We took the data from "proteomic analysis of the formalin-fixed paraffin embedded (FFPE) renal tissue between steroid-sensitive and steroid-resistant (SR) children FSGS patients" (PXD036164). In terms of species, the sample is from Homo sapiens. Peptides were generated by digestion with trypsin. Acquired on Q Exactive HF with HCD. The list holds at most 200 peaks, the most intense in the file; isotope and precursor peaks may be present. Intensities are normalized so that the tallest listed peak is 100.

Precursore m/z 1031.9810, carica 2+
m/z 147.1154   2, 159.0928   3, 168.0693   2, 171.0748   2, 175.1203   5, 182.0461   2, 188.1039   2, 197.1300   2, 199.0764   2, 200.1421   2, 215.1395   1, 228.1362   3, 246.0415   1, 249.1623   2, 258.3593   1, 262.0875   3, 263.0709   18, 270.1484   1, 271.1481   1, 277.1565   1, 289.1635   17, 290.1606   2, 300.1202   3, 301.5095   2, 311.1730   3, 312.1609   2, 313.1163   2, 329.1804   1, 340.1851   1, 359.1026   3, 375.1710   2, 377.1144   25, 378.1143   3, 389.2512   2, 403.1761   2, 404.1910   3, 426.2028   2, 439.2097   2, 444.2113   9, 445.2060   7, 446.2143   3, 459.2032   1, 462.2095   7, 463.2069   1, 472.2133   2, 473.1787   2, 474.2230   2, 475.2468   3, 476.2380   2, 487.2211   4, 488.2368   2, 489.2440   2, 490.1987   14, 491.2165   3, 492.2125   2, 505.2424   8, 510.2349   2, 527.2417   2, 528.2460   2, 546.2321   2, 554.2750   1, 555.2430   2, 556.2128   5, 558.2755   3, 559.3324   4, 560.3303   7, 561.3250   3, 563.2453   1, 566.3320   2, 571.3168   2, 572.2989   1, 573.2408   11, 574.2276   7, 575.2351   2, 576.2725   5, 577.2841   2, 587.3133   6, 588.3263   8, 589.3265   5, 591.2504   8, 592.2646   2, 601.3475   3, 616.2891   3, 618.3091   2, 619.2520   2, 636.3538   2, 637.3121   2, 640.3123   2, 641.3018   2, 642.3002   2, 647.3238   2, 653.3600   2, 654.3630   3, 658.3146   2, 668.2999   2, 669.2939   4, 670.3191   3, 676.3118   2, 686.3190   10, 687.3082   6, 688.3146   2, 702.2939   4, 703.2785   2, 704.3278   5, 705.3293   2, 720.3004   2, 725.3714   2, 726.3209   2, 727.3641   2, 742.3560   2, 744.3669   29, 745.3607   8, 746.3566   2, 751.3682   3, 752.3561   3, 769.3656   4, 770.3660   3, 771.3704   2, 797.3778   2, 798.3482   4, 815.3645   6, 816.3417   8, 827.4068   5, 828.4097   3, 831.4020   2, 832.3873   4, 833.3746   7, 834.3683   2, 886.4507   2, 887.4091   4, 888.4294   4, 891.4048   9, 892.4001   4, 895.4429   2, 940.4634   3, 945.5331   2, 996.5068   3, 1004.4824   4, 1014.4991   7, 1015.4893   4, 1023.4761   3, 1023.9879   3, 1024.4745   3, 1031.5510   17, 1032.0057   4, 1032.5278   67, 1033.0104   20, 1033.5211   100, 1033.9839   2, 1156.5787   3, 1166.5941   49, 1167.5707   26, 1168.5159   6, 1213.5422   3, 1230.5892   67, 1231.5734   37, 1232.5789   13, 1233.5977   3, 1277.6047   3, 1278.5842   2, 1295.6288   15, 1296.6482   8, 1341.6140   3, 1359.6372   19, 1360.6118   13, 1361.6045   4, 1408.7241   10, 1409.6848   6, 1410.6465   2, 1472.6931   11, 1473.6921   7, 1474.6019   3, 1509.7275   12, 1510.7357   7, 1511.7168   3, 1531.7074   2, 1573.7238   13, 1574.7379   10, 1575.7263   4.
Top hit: DM[+15.9949]NLTLEPEIM[+15.9949]PAATDNR
Probability: 0.99
Modified residues: oxidation on M2 and oxidation on M11
Elemental formula: C84H139N23O33S2
Monoisotopic mass: 2061.9347 Da
Protein match: Aminoacylase-1 (ACY1, Q03154)
Protein positions: 333-350
Organism: Homo sapiens
Neutral mass: 2061.947 Da
Residues whose order the peaks leave open: D1-M2, P8-E9
Peak annotations:
175.1203  y1 +R
289.1635  y2 +N
404.1910  y3 +D
505.2424  y4 +T
576.2725  y5 +A
647.3238  y6 +A
744.3669  y7 +P
891.4048  y8 +M[+15.9949]
1004.4824  y9 +I
1230.5892  y11 +PE
1359.6372  y12 +E
1472.6931  y13 +L
263.0709  b2 +DM[+15.9949]
377.1144  b3 +N
490.1987  b4 +L
591.2504  b5 +T
704.3278  b6 +L
833.3746  b7 +E
487.2211  y4-H2O
558.2755  y5-H2O
827.4068  y8-CH4SO
1213.5422  y11-NH3
1295.6288  y12-CH4SO
1341.6140  y12-H2O
313.1163  b3-CH4SO
359.1026  b3-H2O
426.2028  b4-CH4SO
473.1787  b4-NH3
573.2408  b5-H2O
574.2276  b5-NH3
686.3190  b6-H2O
687.3082  b6-NH3
815.3645  b7-H2O
816.3417  b7-NH3
1023.4761  p-NH3++
197.1300  LT-H2O internal
200.1421  NL-CO internal
215.1395  LT internal
228.1362  NL internal
262.0875  M[+15.9949]N internal
375.1710  M[+15.9949]NL internal
378.1143  b3 isotope
575.2351  b5-NH3 isotope
688.3146  b6-NH3 isotope
705.3293  b6 isotope
828.4097  y8-CH4SO isotope
892.4001  y8 isotope
1473.6921  y13 isotope